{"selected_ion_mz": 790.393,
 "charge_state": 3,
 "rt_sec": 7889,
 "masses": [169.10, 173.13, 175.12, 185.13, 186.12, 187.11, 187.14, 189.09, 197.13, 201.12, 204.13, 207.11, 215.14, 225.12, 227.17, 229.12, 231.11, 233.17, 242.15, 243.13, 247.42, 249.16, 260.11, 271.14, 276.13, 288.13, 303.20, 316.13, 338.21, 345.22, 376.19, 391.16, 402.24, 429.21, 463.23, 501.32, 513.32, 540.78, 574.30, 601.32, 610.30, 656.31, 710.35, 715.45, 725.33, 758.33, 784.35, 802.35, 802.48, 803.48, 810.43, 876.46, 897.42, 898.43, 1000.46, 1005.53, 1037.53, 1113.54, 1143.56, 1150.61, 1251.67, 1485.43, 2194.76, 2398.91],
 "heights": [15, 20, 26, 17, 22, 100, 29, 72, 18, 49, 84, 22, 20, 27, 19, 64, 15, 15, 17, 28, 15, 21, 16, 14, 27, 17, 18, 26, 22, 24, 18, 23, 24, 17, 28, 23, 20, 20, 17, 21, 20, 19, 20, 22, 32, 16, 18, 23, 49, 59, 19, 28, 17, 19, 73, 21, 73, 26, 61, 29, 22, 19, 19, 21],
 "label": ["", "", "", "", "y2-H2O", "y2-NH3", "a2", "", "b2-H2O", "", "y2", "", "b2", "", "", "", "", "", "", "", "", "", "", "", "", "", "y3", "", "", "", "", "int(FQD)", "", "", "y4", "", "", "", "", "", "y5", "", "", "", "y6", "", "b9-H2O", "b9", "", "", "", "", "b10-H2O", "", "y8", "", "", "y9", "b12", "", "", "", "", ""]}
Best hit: LTGGGGTEEILDIIFQDFC[+57.0215]VGK (prob. 0.90)
Molecular formula: C105H165N25O35S
Calculated monoisotopic mass: 2368.1621 Da
Bond coverage: 10 of 21
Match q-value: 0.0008
Organism: Homo sapiens
Observed mass: 2368.157 Da
Residues whose order the peaks leave open: L1-T2, G3-E9, I10-D12, F15-Q16, G21-K22

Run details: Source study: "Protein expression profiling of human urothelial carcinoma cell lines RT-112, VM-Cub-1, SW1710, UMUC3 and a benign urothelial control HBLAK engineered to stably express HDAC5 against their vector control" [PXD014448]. Derived from Homo sapiens. The study examines how stable lentiviral overexpression of HDAC5 changes the proteome of four urothelial carcinoma cell lines (RT112, VM-Cub-1, SW1710, UM-UC-3), each compared with its vector-only control. A benign immortalized urothelial cell line (HBLAK) with vector only was included as a non-cancerous reference. Conditions of this sample: strain: VM-CUB-1; material: cultured cells; genotype: HDAC5 overexpression (lentiviral); health: urothelial carcinoma; medium: DMEM GlutaMAX with 10% fetal calf serum. Cleaved with trypsin. Instrument used: Q Exactive. Fragmentation used: HCD.